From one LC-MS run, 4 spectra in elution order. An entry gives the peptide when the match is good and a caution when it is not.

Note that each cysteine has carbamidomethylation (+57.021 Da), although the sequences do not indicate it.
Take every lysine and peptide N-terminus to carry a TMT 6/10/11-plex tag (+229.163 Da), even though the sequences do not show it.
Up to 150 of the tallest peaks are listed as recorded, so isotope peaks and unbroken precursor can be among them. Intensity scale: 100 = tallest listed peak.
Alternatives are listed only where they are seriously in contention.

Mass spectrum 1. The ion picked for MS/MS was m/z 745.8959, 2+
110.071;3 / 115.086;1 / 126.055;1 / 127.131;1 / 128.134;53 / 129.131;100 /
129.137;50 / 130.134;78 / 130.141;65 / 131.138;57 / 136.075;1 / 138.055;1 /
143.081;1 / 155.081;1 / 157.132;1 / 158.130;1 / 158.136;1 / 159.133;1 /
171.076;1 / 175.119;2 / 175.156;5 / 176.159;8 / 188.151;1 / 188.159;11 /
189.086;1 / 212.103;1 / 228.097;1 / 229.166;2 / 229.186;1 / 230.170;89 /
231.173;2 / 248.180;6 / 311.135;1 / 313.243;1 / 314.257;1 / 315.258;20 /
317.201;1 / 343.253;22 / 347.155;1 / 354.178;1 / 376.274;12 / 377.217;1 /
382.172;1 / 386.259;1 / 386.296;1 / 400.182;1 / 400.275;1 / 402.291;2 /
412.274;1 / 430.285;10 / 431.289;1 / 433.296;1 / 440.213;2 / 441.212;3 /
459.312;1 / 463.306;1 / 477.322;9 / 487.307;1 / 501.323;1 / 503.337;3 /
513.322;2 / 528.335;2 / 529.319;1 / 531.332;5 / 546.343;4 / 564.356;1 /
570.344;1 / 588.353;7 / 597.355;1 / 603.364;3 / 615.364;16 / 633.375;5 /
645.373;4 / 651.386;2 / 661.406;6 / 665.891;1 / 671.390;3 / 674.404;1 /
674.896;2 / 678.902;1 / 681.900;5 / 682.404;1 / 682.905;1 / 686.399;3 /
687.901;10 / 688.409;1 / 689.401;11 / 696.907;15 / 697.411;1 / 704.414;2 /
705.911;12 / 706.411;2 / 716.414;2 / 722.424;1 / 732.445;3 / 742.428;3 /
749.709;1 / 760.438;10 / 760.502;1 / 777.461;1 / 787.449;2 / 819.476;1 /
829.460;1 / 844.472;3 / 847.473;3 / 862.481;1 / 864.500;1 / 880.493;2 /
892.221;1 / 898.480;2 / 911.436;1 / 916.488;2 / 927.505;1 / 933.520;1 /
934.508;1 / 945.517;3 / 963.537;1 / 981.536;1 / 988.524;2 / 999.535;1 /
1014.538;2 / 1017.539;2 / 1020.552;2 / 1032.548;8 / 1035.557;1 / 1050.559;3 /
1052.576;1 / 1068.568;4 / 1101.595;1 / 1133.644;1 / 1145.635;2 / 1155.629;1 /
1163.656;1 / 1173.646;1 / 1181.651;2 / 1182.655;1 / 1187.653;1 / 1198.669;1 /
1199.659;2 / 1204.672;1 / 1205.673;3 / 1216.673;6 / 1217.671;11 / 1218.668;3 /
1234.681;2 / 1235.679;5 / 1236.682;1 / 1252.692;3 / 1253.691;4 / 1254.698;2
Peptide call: ISTGTASS(ph)TK
Conf.: fair, 80%
Alternative assignments: ISTGTAS(ph)STK, speculative, 15%
The peaks do not settle the modification site.
Source protein: Cytospin-A (SPECC1L, Q69YQ0)
Peaks accounted for (first sequence): 127.131 reporter; 128.134 reporter; 129.131 reporter; 129.137 reporter; 130.134 reporter; 130.141 reporter; 131.138 reporter; 230.170 intact tag; 231.173 intact tag 13C; 315.258 a1+; 343.253 b1+; 347.155 int STGT; 376.274 y1+; 402.291 a2+; 412.274 b2-H2O+; 430.285 b2+; 431.289 b2+ 13C; 459.312 y2-H2O+; 477.322 y2+; 503.337 a3+; 513.322 b3-H2O+; 531.332 b3+; 546.343 y3-H3PO4+; 570.344 b4-H2O+; 588.353 b4+; 633.375 y4-H3PO4+; 661.406 a5+; 671.390 b5-H2O+; 689.401 b5+; 696.907 parent-H3PO4++; 697.411 parent-H3PO4++ 13C; 704.414 y5-H3PO4+; 732.445 a6+; 742.428 b6-H2O+; 760.438 b6+; 819.476 a7+; 829.460 b7-H2O+; 847.473 b7+; 862.481 y7-H3PO4+; 916.488 b8-H3PO4+; 963.537 y8-H3PO4+; 1017.539 b9-H3PO4+; 1050.559 y9-H3PO4+

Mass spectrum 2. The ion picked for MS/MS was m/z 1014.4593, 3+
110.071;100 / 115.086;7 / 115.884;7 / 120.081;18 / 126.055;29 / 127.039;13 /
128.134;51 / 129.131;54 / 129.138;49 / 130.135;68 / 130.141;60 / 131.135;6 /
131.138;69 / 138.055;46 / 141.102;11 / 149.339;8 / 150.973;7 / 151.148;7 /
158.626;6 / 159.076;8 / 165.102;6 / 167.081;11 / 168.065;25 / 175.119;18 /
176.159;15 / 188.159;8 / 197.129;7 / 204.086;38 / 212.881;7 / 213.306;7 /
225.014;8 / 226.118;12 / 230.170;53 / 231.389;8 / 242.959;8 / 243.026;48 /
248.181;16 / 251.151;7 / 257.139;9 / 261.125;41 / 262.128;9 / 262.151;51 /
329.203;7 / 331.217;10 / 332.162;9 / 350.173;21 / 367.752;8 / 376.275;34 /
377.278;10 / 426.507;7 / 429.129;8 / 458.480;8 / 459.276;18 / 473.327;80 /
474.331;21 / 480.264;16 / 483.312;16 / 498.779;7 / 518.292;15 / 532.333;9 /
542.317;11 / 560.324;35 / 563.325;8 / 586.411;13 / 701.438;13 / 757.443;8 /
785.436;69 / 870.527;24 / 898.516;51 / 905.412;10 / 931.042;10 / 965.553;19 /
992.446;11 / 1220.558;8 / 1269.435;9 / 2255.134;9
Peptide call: TQTPQLHFLDT(ph)DDEVSPTSWGDSR
Conf.: good, 85%
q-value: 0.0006; Source protein: Telomerase-binding protein EST1A (SMG6, Q86US8); Order not fixed by the main ion series: P4-Q5, F8-D13, E14-V15, P17-D22
Peaks accounted for: 110.071 imm H; 120.081 imm F; 128.134 reporter; 129.131 reporter; 129.138 reporter; 130.135 reporter; 130.141 reporter; 131.135 reporter; 131.138 reporter; 175.119 y1+; 230.170 intact tag; 262.151 y2+; 331.217 b1+; 459.276 b2+; 518.292 b7++; 532.333 a3+; 542.317 b3-H2O+; 560.324 b3+; 757.443 a5+; 785.436 b5+; 870.527 a6+; 898.516 b6+; 905.412 y8+; 992.446 y9+; 1220.558 y11+

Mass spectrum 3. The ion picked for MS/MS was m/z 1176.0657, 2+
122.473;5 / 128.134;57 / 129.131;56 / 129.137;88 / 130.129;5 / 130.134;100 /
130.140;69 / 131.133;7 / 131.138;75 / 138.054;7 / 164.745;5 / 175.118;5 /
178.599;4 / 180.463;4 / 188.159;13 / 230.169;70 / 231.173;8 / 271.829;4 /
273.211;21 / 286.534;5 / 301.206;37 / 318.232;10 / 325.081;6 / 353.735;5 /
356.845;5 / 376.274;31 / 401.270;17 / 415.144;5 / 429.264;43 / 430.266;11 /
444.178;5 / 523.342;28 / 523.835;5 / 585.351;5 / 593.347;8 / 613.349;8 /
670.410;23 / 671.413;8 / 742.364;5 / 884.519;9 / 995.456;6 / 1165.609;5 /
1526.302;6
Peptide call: AQPSS(ph)SEDELDNVFFK
Conf.: tentative, 55%
Alternative assignments: AQPSSS(ph)EDELDNVFFK, speculative, 30%
The peaks do not settle the modification site.
Source protein: Rho GTPase-activating protein 21 (ARHGAP21, Q5T5U3)
Peaks accounted for (first sequence): 128.134 reporter; 129.131 reporter; 129.137 reporter; 130.129 reporter; 130.134 reporter; 130.140 reporter; 131.133 reporter; 131.138 reporter; 230.169 intact tag; 231.173 intact tag 13C; 273.211 a1+; 301.206 b1+; 376.274 y1+; 401.270 a2+; 429.264 b2+; 430.266 b2+ 13C; 523.342 y2+; 585.351 a4+; 613.349 b4+; 670.410 y3+; 671.413 y3+ 13C

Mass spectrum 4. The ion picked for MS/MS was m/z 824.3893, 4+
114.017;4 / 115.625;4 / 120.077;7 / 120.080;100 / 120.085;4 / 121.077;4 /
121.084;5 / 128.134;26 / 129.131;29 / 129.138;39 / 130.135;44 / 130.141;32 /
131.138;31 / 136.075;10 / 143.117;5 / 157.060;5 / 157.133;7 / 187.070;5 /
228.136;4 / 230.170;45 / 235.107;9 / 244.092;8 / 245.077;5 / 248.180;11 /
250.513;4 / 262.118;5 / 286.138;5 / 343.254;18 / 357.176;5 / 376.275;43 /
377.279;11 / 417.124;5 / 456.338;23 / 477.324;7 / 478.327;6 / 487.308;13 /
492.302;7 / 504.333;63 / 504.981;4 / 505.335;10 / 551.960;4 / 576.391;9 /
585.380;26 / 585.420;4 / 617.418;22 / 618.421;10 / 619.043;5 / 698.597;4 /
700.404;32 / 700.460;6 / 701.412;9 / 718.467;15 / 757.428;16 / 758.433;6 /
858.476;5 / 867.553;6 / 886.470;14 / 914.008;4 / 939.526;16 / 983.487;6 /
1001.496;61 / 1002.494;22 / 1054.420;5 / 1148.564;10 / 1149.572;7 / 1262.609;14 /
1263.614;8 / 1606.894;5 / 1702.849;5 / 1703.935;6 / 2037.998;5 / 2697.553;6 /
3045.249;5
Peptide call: LLEDGEDFNLGDALDSSNS(ph)M(ox)QTIQK
Conf.: speculative, 35%
Alternative assignments: LLEDGEDFNLGDALDS(ph)SNSM(ox)QTIQK, speculative, 30%; LLEDGEDFNLGDALDSS(ph)NSM(ox)QTIQK, speculative, 30%
The peaks do not settle the modification site.
Source protein: Keratin, type I cytoskeletal 18 (KRT18, P05783)
Peaks accounted for (first sequence): 120.080 imm F; 121.084 imm F 13C; 128.134 reporter; 129.131 reporter; 129.138 reporter; 130.135 reporter; 130.141 reporter; 131.138 reporter; 187.070 int GE; 228.136 int NL; 230.170 intact tag; 244.092 int GDA; 245.077 int ED; 262.118 int FN; 286.138 int LGD; 343.254 b1+; 357.176 int LGDA; 376.275 y1+; 377.279 y1+ 13C; 417.124 int DGED; 456.338 b2+; 487.308 y2-NH3+; 504.333 y2+; 505.335 y2+ 13C; 585.380 b3+; 617.418 y3+; 618.421 y3+ 13C; 700.404 b4+; 700.460 y4-H2O+; 701.412 b4+ 13C; 718.467 y4+; 757.428 b5+; 758.433 b5+ 13C; 858.476 a6+; 886.470 b6+; 983.487 b7-H2O+; 1001.496 b7+; 1002.494 b7+ 13C; 1148.564 b8+; 1149.572 b8+ 13C; 1262.609 b9+; 1263.614 b9+ 13C

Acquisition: Origin (species): Homo sapiens. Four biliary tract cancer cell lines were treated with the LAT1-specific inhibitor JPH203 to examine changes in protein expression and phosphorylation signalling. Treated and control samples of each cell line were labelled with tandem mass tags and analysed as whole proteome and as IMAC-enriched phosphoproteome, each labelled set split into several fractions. Sample conditions: strain: KKU-100; material: biliary tract cancer cells; extract: IMAC phosphopeptide enrichment. Digest: trypsin. Spectra were acquired on Q Exactive.